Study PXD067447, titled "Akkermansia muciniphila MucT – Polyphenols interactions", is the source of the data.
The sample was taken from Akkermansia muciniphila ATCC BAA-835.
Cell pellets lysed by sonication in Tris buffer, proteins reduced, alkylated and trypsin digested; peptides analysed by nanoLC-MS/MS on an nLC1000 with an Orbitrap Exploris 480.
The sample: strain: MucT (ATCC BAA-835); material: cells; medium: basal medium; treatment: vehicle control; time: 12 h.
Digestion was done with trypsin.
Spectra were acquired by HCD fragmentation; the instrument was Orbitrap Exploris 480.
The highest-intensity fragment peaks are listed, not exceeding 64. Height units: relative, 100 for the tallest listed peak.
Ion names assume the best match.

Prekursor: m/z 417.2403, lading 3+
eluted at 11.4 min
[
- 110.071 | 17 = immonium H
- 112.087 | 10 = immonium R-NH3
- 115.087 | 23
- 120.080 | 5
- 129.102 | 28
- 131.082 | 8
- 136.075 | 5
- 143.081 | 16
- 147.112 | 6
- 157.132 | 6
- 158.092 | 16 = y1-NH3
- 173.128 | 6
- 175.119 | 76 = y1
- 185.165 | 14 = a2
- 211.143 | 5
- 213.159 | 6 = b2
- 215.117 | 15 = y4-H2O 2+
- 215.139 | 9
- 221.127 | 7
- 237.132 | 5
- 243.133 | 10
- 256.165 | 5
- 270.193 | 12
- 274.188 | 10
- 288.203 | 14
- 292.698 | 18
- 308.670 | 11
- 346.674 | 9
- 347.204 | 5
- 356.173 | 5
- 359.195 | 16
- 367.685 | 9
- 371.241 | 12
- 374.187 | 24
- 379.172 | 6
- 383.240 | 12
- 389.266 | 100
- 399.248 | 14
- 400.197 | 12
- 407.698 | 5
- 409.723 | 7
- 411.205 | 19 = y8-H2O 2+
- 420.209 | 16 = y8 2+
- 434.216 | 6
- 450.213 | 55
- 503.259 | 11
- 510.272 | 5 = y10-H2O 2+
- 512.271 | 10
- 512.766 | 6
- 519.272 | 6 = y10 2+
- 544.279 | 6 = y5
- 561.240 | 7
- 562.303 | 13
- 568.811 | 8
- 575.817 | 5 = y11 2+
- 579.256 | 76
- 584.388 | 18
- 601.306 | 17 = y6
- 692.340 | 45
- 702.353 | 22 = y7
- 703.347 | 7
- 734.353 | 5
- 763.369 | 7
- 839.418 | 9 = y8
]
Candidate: VLVVHTGPGNTR - 99%
Mass error: +4.2 ppm | Matched intensity: 26% | Bond coverage: 7 of 11 | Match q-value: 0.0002 | Protein match: Metal dependent phosphohydrolase (Amuc_0937, B2UQN4) | Observed mass: 1248.699 Da | Stretches of unproven order: P8-T11
Likely interfering peptide: AALEACTR [z=2] - b2 143.081, b3 256.165, y4 450.213, y5 579.256, y6 692.340